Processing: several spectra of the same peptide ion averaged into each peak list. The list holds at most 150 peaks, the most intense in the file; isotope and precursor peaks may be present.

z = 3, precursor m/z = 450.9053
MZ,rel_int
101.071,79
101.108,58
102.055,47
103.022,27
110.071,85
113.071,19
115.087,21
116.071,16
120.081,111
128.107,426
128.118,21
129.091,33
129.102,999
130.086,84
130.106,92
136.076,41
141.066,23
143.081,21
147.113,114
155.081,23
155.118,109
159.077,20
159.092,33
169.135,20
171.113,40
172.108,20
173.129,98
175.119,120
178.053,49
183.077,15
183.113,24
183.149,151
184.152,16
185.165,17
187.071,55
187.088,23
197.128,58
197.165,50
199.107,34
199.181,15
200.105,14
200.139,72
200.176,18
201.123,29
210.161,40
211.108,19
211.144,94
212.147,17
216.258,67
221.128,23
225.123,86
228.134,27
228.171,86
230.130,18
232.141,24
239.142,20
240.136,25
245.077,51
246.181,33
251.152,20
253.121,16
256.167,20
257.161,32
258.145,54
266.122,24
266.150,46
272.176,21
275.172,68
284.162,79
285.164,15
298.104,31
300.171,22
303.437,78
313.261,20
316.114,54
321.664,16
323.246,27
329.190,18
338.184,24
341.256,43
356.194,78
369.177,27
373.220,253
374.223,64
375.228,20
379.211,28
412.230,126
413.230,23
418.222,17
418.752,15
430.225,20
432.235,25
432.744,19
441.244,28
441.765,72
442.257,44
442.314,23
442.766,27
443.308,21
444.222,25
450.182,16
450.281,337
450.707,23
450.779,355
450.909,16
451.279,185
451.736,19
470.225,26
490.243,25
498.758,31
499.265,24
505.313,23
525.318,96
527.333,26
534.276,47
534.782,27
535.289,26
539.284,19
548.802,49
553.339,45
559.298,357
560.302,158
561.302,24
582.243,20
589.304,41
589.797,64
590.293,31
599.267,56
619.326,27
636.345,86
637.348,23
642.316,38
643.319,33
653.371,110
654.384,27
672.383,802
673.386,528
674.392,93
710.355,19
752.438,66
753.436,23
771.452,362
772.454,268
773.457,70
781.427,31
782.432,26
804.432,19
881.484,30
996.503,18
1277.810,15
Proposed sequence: (+42.01)-LQADEVQLHQK
Match confidence: secure
Modified residues: acetylation on the N-terminus; Chemical formula: C58H95N17O20; Calculated monoisotopic mass: 1349.6939 Da; Explained intensity: 33%; Bonds covered: 9 of 10; Protein: LPS-assembly protein LptD (lptD, P31554); Protein positions: 82-92; Taxon: Escherichia coli; Order not fixed by the main ion series: L1-Q2
Fragment assignments: 101.071 imm Q, 101.108 imm K, 102.055 imm E, 110.071 imm H, 128.107 a1, 129.102 y1-H2O, 130.086 y1-NH3, 130.106 y1-H2O M+1, 147.113 y1, 256.167 a2, 257.161 y2-H2O, 258.145 y2-NH3, 266.150 b2-H2O, 275.172 y2, 284.162 b2, 285.164 b2 M+1, 298.104 internal ADE-H2O, 316.114 internal ADE, 379.211 internal QLH, 412.230 y3, 413.230 y3 M+1, 432.235 y7-H2O^2, 441.244 y7^2, 450.909 precursor^3, 470.225 b4, 490.243 y8-NH3^2, 498.758 y8^2, 499.265 y8^2 M+1, 525.318 y4, 534.276 y9^2, 534.782 y9^2 M+1, 535.289 y9^2 M+2, 582.243 b5-NH3, 589.304 y10-H2O^2, 589.797 y10-NH3^2, 590.293 y10-NH3^2 M+1, 599.267 b5, 636.345 y5-NH3, 637.348 y5-NH3 M+1, 653.371 y5, 654.384 y5 M+1, 752.438 y6, 753.436 y6 M+1, 881.484 y7, 996.503 y8

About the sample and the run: The biological source of the sample is Escherichia coli. Fragmentation technique: HCD.